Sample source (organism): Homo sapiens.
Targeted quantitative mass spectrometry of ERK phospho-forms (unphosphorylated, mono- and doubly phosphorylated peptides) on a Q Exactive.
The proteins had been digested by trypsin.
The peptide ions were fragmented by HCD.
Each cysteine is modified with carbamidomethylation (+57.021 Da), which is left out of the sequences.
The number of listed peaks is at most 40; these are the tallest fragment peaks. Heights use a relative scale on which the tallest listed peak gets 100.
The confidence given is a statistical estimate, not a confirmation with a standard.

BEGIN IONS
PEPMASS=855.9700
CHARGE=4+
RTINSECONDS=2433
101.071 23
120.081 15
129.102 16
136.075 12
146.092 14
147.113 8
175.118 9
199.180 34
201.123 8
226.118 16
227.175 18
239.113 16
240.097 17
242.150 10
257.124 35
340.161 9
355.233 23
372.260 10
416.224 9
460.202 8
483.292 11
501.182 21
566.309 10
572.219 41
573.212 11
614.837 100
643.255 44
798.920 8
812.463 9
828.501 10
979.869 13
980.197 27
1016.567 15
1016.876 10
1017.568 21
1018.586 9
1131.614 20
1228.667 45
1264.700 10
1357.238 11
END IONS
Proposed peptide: LIQQPQNASMFVNRPALGILPPENFVEKLR isolated at M+1
Conf.: low, 40%
Could also be: LIQQPQNASMFVN(deam)RPALGILPPENFVEKLR (very low, 10%); LIQQPQN(deam)ASMFVNRPALGILPPENFVEKLR (very low, 5%)
Neutral mass: 3419.851 Da (M+1 peak)
Ions assigned (best match): imm(Q) (101.07); imm(F) (120.08); y1+ (175.12); a2+ (199.18); int(QP) (226.12); b2+ (227.18); int(IQ) (242.15); int(QQ) (257.12); int(PQN) (340.16); b3+ (355.23); b4+ (483.29); y9++ (566.31); y10++ (614.84); y26+++ (979.87); y26+++ isotope (980.20); y9+ (1131.61); y10+ (1228.67)